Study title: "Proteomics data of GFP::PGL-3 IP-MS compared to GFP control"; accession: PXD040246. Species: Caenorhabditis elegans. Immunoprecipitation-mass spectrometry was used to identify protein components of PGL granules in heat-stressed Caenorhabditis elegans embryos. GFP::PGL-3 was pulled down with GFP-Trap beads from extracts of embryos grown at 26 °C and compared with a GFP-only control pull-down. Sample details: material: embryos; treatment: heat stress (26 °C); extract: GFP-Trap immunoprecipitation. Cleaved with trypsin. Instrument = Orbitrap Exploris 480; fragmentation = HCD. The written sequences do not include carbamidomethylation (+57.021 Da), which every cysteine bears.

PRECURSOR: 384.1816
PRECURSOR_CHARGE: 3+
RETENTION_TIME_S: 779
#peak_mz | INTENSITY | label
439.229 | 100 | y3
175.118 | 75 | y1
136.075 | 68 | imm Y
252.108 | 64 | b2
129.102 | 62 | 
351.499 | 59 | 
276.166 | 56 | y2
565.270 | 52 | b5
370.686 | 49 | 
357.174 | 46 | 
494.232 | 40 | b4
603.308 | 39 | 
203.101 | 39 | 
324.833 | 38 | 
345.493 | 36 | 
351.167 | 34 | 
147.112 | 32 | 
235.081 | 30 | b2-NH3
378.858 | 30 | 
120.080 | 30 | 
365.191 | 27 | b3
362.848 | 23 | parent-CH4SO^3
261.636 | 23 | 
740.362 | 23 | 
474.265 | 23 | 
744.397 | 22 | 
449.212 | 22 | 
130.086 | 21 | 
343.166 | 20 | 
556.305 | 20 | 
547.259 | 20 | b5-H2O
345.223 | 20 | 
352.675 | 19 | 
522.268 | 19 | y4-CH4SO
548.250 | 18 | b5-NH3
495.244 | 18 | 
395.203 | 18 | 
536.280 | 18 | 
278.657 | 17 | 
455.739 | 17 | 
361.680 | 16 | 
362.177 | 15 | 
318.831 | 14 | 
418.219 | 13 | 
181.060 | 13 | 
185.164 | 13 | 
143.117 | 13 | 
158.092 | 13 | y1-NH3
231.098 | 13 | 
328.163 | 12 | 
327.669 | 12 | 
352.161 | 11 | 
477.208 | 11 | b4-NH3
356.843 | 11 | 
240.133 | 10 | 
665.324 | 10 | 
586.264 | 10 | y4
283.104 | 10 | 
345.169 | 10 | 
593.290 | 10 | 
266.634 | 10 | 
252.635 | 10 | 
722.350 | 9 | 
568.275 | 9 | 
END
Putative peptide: NHLEAM(+15.99)YTR [high, 99%]
Calculated mass: 1149.5237 Da; Precursor mass error: -0.6 ppm; Bonds covered: 7 of 8; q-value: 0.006; Source protein: Eukaryotic translation initiation factor 3 subunit A (egl-45, P34339); Organism: Caenorhabditis elegans; Precursor neutral mass: 1149.523 Da